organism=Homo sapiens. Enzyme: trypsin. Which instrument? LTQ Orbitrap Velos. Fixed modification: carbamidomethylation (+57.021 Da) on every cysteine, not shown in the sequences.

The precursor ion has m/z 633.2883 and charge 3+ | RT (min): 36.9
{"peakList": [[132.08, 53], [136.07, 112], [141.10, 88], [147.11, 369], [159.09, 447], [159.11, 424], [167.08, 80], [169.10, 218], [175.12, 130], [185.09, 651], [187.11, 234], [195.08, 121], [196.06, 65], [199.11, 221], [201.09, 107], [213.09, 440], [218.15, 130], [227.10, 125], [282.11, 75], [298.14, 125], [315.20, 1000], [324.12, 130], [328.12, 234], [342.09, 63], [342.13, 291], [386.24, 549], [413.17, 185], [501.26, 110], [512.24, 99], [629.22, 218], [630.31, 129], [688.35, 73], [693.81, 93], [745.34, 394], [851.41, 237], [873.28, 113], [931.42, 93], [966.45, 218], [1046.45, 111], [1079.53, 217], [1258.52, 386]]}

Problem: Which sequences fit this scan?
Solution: DPEAVKPDDWDEDAPAK
How sure: secure, 99%

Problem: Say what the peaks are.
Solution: 147.11 is y1, 218.15 is y2, 315.20 is y3, 386.24 is y4, 501.26 is y5, 630.31 is y6, 745.34 is y7, 931.42 is y8, 1046.45 is y9, 1258.52 is y11, 693.81 is y12++, 213.09 is b2, 342.13 is b3, 413.17 is b4, 512.24 is b5, 195.08 is b2-H2O, 324.12 is b3-H2O, 185.09 is a2, 141.10 is internal-AP-CO, 169.10 is internal-AP, 199.11 is internal-PE-CO, 201.09 is internal-EA, 227.10 is internal-PE, 298.14 is internal-PEA, 328.12 is internal-PDD, 629.22 is internal-PDDWD, 159.09 is imm W

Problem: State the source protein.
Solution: Calnexin (CANX, P27824), residues 295 to 311.